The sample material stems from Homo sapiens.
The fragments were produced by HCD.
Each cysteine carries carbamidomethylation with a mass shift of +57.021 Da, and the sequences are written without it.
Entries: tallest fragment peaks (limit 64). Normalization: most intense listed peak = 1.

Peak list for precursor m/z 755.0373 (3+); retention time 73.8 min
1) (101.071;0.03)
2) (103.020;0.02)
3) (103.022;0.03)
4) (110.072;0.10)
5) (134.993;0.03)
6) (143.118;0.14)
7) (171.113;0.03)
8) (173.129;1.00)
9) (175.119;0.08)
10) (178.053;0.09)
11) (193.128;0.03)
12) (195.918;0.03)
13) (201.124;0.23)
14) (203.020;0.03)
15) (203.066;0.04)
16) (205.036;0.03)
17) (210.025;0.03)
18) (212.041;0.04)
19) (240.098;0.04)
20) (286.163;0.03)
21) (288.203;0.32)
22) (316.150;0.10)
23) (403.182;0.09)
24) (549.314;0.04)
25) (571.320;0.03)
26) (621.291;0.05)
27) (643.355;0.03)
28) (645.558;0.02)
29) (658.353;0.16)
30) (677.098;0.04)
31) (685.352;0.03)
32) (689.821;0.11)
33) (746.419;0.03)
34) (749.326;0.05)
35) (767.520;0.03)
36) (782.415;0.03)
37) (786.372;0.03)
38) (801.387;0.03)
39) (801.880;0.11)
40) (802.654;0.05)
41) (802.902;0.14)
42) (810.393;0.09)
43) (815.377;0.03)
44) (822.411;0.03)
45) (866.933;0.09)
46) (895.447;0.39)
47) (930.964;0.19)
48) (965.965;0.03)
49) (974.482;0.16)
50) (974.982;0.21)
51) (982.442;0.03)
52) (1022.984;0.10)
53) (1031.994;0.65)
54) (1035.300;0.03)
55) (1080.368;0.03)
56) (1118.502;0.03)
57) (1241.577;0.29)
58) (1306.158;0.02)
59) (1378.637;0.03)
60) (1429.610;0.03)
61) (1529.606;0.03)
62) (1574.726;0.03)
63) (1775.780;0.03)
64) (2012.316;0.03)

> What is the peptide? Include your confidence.
SIDSAGIQLHPGENADSPADIR 99%

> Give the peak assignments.
101.071 is Imm-Q | 110.072 is Imm-H | 143.118 is internal GI-CO | 171.113 is internal GI | 173.129 is a(2) | 175.119 is y(1) | 201.124 is b(2) | 203.066 is internal DS | 286.163 is y(5)++ | 288.203 is y(2) | 316.150 is b(3) | 403.182 is b(4) | 571.320 is y(5) | 621.291 is y(12)++ | 658.353 is y(6) | 689.821 is y(13)++ | 801.387 is y(15)-H2O++ | 801.880 is y(15)-NH3++ | 810.393 is y(15)++ | 866.933 is y(16)++ | 895.447 is y(17)++ | 930.964 is y(18)++ | 965.965 is y(19)-NH3++ | 974.482 is y(19)++ | 974.982 is y(19)++ 13C | 1022.984 is y(20)-H2O++ | 1031.994 is y(20)++ | 1241.577 is y(12) | 1378.637 is y(13)